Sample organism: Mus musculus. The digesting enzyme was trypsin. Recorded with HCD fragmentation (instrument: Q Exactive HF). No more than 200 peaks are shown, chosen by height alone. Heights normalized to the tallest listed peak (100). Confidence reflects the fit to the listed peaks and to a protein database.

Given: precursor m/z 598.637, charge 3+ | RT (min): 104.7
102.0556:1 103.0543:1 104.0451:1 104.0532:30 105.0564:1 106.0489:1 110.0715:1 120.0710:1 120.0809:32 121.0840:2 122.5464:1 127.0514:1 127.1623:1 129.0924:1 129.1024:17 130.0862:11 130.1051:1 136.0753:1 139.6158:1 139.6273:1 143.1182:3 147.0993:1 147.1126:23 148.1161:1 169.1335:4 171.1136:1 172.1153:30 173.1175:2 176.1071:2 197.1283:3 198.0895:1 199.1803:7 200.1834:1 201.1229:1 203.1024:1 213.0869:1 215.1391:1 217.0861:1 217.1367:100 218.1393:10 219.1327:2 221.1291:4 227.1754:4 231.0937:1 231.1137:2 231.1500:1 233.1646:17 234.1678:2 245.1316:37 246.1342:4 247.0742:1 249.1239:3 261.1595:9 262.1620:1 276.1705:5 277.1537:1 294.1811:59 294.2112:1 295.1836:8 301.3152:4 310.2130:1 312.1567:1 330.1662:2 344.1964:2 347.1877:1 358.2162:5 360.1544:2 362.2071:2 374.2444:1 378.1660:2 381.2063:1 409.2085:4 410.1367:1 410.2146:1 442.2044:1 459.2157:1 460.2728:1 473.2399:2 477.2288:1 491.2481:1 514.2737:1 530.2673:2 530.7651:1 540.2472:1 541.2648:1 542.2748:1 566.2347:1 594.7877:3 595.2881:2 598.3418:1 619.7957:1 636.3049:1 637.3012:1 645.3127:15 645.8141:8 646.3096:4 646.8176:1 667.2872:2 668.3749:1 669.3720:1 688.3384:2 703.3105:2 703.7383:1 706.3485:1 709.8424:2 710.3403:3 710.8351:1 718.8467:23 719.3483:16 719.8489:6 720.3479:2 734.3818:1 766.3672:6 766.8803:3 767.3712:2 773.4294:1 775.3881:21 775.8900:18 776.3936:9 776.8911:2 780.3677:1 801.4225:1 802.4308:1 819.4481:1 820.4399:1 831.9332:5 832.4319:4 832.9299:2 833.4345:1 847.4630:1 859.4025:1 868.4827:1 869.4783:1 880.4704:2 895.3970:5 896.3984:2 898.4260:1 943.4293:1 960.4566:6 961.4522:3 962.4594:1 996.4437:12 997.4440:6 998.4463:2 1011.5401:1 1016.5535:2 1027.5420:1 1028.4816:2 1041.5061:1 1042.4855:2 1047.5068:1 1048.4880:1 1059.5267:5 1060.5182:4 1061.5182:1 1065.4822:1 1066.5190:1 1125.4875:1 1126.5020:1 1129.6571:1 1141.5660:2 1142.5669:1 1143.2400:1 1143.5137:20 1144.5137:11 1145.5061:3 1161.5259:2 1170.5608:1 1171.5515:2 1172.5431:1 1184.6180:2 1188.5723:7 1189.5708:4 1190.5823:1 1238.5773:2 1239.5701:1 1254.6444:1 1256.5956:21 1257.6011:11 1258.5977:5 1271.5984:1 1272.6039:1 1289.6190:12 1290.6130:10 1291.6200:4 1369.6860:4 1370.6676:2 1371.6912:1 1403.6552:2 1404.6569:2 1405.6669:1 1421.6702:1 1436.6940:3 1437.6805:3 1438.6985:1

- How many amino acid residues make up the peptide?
  Its length is 14 residues.

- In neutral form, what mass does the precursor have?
  1792.889 Da; that is (m/z − 1.00728) times 3.

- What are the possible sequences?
  MLLFTEVTRYMDFK
Confidence in the match: confident

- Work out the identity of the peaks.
  102.0556 (imm(E)), 104.0532 (imm(M)), 105.0564 (imm(M) iso1), 120.0809 (imm(F)), 121.0840 (imm(F) iso1), 129.1024 (y1-H2O), 130.0862 (y1-NH3), 130.1051 (y1-H2O iso1), 136.0753 (imm(Y)), 147.1126 (y1), 148.1161 (y1 iso1), 199.1803 (LL-CO internal), 200.1834 (LL-CO internal iso1), 201.1229 (VT internal), 217.1367 (a2), 218.1393 (a2 iso1), 221.1291 (FT-CO internal), 227.1754 (LL internal), 231.1137 (FT-H2O internal), 233.1646 (LF-CO internal), 234.1678 (LF-CO internal iso1), 245.1316 (b2), 246.1342 (b2 iso1), 247.0742 (MD internal), 249.1239 (FT internal), 261.1595 (LF internal), 262.1620 (LF internal iso1), 276.1705 (y2-H2O), 277.1537 (y2-NH3), 294.1811 (y2), 295.1836 (y2 iso1), 312.1567 (TEV-H2O internal), 330.1662 (TEV internal), 344.1964 (LFT-H2O internal), 358.2162 (b3), 360.1544 (FTE-H2O internal), 362.2071 (LFT internal), 374.2444 (LLF internal), 378.1660 (FTE internal), 409.2085 (y3), 410.1367 (YMD internal), 410.2146 (y3 iso1), 491.2481 (LFTE internal), 530.2673 (y8 2+), 530.7651 (y8 2+ iso1), 540.2472 (y4), 566.2347 (RYMD internal), 594.7877 (y9 2+), 595.2881 (y9 2+ iso1), 636.3049 (y10-H2O 2+), 645.3127 (y10 2+), 645.8141 (y10 2+ iso1), 646.3096 (y10 2+ iso2), 703.3105 (y5), 709.8424 (y11-H2O 2+), 710.3403 (y11-NH3 2+), 718.8467 (y11 2+), 719.3483 (y11 2+ iso1), 719.8489 (y11 2+ iso2), 720.3479 (y11 2+ iso3), 766.8803 (y12-NH3 2+), 775.3881 (y12 2+), 775.8900 (y12 2+ iso1), 776.3936 (y12 2+ iso2), 776.8911 (y12 2+ iso3), 831.9332 (y13 2+), 832.4319 (y13 2+ iso1), 832.9299 (y13 2+ iso2), 833.4345 (y13 2+ iso3), 943.4293 (y7-NH3), 960.4566 (y7), 961.4522 (y7 iso1), 962.4594 (y7 iso2), 1059.5267 (y8), 1170.5608 (y9-H2O), 1171.5515 (y9-NH3), 1188.5723 (y9), 1189.5708 (y9 iso1), 1190.5823 (y9 iso2), 1254.6444 (b10), 1271.5984 (y10-H2O), 1272.6039 (y10-H2O iso1), 1289.6190 (y10), 1290.6130 (y10 iso1), 1291.6200 (y10 iso2), 1436.6940 (y11)

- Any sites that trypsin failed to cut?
  1 skipped, after R9.

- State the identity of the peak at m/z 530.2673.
  m/z 530.2673 is labelled y8 2+, which refers to the last 8 residues (VTRYMDFK), charge 2+.

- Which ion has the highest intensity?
  The identity of the m/z 217.1367 peak is a2: the first 2 residues (ML), charge 1+, minus CO.

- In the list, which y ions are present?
  y1, y2, y3, y4, y5, y7, y8, y9, y10, y11, y12 and y13.